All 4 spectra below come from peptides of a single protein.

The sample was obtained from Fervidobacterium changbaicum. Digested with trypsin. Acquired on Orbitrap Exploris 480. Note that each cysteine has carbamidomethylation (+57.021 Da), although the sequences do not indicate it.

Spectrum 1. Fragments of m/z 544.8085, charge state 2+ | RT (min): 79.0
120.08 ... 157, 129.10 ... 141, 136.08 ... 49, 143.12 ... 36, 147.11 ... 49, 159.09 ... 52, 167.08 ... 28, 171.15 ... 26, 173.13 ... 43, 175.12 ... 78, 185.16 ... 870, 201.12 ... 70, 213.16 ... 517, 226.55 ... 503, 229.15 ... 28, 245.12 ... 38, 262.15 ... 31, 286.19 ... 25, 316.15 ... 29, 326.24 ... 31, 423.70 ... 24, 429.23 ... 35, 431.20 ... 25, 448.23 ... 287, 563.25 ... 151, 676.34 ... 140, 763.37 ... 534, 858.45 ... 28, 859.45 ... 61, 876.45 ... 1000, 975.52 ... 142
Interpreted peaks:
y1 +R	175.12
y2 +S	262.15
y3 +W	448.23
y4 +D	563.25
y5 +I	676.34
y6 +S	763.37
y7 +L	876.45
y8 +V	975.52
b2 +IV	213.16
b3 +L	326.24
y2-NH3	245.12
y3-NH3	431.20
y7-H2O	858.45
a2	185.16
int(LS-CO)	173.13
int(LS)	201.12
int(SID)	316.15
int(LSID)	429.23
immonium W	159.09
Candidate: IVLSIDWSR 99%

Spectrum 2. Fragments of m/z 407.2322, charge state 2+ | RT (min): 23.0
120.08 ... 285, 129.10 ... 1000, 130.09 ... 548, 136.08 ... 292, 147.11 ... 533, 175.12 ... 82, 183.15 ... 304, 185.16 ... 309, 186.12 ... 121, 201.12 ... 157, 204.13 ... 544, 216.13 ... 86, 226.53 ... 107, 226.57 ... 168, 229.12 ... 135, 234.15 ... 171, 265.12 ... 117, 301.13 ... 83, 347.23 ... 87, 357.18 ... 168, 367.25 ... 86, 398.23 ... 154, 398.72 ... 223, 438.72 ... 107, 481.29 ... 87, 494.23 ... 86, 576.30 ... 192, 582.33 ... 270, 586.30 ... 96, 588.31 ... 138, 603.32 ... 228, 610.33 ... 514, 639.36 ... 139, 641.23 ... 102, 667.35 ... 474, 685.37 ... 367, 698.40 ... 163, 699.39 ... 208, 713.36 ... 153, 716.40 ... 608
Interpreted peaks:
y1 +K	147.11
y2 +G	204.13
y5 +RNE	603.32
y6 +L	716.40
b3 +PLR	367.25
b4 +N	481.29
b5 +E	610.33
b6 +G	667.35
y1-H2O	129.10
y1-NH3	130.09
y2-H2O	186.12
y5-NH3	586.30
y6-H2O	698.40
y6-NH3	699.39
a2	183.15
a5	582.33
p-H2O^2	398.23
p-NH3^2	398.72
Candidate: PLRNEGK 99%

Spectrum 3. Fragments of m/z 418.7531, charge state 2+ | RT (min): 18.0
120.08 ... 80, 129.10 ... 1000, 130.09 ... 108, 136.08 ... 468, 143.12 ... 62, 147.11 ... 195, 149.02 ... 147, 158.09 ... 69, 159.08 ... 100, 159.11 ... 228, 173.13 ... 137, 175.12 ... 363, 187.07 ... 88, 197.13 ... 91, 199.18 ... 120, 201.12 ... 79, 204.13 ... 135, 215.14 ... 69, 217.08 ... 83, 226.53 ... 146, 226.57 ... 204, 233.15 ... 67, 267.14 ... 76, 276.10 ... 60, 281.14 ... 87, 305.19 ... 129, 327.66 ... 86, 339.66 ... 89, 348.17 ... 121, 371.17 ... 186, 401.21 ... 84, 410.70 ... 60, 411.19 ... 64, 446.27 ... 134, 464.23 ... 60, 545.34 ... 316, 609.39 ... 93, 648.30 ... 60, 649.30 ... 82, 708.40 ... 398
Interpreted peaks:
y1 +R	175.12
y4 +ISA	446.27
y5 +V	545.34
y6 +Y	708.40
y1-NH3	158.09
immonium Y	136.08
Candidate: KYVISAR 98%

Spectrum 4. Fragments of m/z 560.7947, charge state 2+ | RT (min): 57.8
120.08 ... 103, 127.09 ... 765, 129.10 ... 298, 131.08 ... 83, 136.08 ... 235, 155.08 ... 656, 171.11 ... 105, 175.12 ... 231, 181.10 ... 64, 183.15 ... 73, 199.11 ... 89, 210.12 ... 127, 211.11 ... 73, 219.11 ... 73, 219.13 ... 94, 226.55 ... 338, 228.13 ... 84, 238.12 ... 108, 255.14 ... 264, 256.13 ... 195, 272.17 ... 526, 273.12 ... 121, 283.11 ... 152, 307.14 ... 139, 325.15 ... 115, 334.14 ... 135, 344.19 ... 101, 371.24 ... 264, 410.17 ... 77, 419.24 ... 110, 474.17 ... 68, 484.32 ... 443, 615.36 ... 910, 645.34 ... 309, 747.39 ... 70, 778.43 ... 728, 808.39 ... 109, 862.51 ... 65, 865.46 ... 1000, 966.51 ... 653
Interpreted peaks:
y1 +R	175.12
y2 +P	272.17
y3 +V	371.24
y4 +L	484.32
y5 +M	615.36
y6 +Y	778.43
y7 +S	865.46
y8 +T	966.51
b2 +GP	155.08
b3 +T	256.13
y2-NH3	255.14
b3-H2O	238.12
b4-H2O	325.15
a2	127.09
a3	228.13
int(PT-CO)	171.11
int(PT-H2O)	181.10
int(PT)	199.11
immonium Y	136.08
Candidate: GPTSYMLVPR 99%

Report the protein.
DUF4382 domain-containing protein (CBS1_02025, A0ABX5QQ84).

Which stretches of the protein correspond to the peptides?
IVLSIDWSR (176-184), GPTSYMLVPR (190-199), PLRNEGK (250-256), KYVISAR (283-289).

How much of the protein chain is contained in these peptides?
Coverage: 33 of 313 residues, 11%.